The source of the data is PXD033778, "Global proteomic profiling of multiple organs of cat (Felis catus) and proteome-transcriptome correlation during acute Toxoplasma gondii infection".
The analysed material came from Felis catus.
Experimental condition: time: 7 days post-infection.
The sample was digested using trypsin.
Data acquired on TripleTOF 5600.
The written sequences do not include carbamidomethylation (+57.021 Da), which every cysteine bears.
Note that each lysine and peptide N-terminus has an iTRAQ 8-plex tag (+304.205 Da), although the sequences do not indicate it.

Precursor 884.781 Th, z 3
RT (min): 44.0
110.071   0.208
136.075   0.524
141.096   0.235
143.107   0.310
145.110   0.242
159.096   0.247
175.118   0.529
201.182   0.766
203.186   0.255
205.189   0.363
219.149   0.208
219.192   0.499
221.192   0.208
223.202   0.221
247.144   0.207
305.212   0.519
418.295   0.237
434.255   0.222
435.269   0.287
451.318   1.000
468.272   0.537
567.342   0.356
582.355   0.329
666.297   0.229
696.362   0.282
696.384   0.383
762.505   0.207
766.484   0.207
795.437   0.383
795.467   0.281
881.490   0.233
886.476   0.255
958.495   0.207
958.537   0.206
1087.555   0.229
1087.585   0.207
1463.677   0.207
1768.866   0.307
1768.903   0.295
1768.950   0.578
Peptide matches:
  YVEVYEINNEDVDALMK [0.90]
Calculated mass: 2651.3614 Da; Backbone bonds with an ion: 9 of 16; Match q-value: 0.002; Neutral mass: 2651.321 Da; Residues whose order the peaks leave open: Y5-E6, I7-V12, A14-L15
Ions assigned: 136.075 [immonium Y], 305.212 [intact tag], 451.318 [y1], 468.272 [b1], 567.342 [b2], 582.355 [y2], 696.384 [b3], 766.484 [y4], 795.467 [b4], 881.490 [y5], 1087.555 [b6]